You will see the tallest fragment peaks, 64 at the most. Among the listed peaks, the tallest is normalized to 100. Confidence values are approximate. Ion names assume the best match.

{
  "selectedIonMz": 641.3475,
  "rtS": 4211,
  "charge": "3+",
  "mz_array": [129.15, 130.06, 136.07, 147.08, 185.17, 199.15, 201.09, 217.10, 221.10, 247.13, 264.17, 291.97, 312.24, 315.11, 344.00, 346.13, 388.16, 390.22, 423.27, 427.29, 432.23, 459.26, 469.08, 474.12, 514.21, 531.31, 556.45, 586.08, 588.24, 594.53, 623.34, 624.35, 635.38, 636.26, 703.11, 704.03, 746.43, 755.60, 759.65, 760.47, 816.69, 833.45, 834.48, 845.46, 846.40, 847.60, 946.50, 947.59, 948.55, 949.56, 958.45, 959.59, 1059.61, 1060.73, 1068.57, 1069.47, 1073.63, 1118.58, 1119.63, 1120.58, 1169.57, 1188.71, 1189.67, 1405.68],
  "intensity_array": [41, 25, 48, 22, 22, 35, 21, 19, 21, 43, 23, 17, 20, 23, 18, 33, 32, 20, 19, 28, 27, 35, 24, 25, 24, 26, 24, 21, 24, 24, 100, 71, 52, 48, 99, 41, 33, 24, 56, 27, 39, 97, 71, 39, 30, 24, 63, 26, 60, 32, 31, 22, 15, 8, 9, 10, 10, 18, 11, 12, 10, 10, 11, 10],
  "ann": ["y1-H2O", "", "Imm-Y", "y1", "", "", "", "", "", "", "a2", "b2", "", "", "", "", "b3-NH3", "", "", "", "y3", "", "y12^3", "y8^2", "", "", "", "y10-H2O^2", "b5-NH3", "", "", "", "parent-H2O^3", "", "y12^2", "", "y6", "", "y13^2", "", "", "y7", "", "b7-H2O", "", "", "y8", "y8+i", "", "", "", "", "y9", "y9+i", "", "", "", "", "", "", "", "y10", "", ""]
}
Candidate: QYIISEELISEGKWVK, 99%
Calculated monoisotopic mass: 1921.0197 Da; Precursor error: +0.5 ppm; Explained intensity: 40%; Cleavages seen: 10 of 15; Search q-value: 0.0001; From protein: ADP-sugar pyrophosphatase (NUDT5, Q9UKK9); Position in protein: 15-30; Order taken from the database: Q1-Y2, S5-E6, E11-K13, W14-V15

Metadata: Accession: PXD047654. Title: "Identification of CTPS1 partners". Sampled organism(s): Homo sapiens. Sample conditions: strain: HEK293T; material: cells; extract: GFP-Trap immunoprecipitate, on-bead tryptic digest. Proteolysis was carried out with trypsin. Mass spectrometer Orbitrap Fusion, fragmentation HCD. Fragment tolerance: 0.5 m/z.